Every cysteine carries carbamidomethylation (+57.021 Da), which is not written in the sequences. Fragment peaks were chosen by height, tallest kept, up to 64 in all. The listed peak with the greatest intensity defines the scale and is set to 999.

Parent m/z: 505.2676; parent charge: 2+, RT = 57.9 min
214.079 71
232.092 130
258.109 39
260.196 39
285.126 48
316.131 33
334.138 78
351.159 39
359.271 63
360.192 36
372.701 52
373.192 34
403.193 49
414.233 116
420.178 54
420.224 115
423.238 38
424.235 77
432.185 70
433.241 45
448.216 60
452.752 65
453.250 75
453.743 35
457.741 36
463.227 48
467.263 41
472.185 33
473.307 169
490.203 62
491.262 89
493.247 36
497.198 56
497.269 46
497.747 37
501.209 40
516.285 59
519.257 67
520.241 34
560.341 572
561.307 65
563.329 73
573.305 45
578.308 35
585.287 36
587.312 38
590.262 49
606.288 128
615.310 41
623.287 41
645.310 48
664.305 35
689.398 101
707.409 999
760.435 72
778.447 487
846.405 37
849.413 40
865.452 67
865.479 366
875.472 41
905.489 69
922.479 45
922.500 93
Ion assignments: 260.20 y2 +LK, 359.27 y3 +V, 473.31 y4 +N, 560.34 y5 +S, 707.41 y6 +F, 778.45 y7 +A, 865.48 y8 +S, 433.24 y8++, 922.50 y9 +G, 232.09 b3 +SGS, 689.40 y6-H2O, 760.44 y7-H2O, 424.24 y8-H2O++, 452.75 y9-H2O++, 214.08 b3-H2O, 432.19 b5-H2O, 846.41 b9-NH3, 414.23 int. SNVL, 448.22 int. FSNV
Interpretation: SGSAFSNVLK
Confidence: 99%
Calculated mass: 1008.5240 Da
Error: -3.3 ppm
Bond coverage: 8 of 9
Termini: one end was not made by the enzyme

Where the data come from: Source organism: Adineta vaga. The sample: material: whole animal soluble protein extract. Proteolytic enzyme: trypsin. The experiment used timsTOF Pro as its mass spectrometer.